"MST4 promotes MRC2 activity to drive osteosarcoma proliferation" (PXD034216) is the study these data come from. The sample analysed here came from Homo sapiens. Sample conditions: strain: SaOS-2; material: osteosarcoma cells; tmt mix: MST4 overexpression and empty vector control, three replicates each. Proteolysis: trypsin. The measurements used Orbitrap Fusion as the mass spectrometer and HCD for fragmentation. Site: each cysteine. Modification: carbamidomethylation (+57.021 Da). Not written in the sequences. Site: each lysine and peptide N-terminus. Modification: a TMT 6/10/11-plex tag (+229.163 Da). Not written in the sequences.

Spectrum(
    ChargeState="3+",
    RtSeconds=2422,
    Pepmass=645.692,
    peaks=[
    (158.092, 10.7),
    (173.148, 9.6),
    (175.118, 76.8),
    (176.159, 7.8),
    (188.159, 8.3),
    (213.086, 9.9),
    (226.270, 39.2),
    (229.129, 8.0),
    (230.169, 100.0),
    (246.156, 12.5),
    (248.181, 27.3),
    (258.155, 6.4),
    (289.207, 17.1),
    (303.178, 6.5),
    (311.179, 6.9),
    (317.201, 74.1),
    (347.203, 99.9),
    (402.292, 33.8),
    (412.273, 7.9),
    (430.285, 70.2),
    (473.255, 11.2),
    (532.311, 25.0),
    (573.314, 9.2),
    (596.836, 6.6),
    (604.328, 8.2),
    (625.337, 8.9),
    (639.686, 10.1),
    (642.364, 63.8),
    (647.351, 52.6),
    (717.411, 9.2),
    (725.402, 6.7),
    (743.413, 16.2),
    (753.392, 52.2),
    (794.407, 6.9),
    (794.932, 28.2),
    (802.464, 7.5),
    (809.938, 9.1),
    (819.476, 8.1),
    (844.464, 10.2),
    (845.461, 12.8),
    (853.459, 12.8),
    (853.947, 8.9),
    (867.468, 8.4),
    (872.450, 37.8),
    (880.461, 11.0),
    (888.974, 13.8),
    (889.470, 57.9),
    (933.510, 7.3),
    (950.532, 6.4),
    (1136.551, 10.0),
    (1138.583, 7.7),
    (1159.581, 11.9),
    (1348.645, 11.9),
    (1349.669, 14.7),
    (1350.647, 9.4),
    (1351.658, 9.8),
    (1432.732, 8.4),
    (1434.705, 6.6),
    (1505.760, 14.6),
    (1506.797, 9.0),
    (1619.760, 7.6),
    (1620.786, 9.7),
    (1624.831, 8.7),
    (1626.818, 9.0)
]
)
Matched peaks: y1 +R = 175.118 | y2 +A = 246.156 | y3 +T = 347.203 | y5 +KD = 819.476 | y6 +M = 950.532 | y7^2 +L = 532.311 | y8^2 +E = 596.836 | y9^2 +T = 647.351 | y11 +PD = 1505.760 | y11^2 = 753.392 | y12^2 +L = 809.938 | b1 +S = 317.201 | b2 +L = 430.285 | b4 +PD = 642.364 | b5 +T = 743.413 | b6 +E = 872.450 | b10^2 = 794.932 | b11^2 +T = 845.461 | y1-NH3 = 158.092 | y2-NH3 = 229.129 | y5-NH3 = 802.464 | y6-NH3 = 933.510 | b2-H2O = 412.273 | b5-H2O = 725.402 | a1 = 289.207 | a2 = 402.292 | a6 = 844.464 | precursor-H2O^3 = 639.686 | internal-PD = 213.086 | internal-MKD = 604.328 | internal-LMKD = 717.411 | tag ion = 230.169
Sequence: SLPDTELMKDTAR (99%)
PTMs: only the fixed ones | Molecular formula: C77[13C]8H145N19[15N]2O27S | Calculated monoisotopic mass: 1934.0549 Da | Intensity explained: 70% | Protein's organism: Homo sapiens | Neutral mass: 1934.054 Da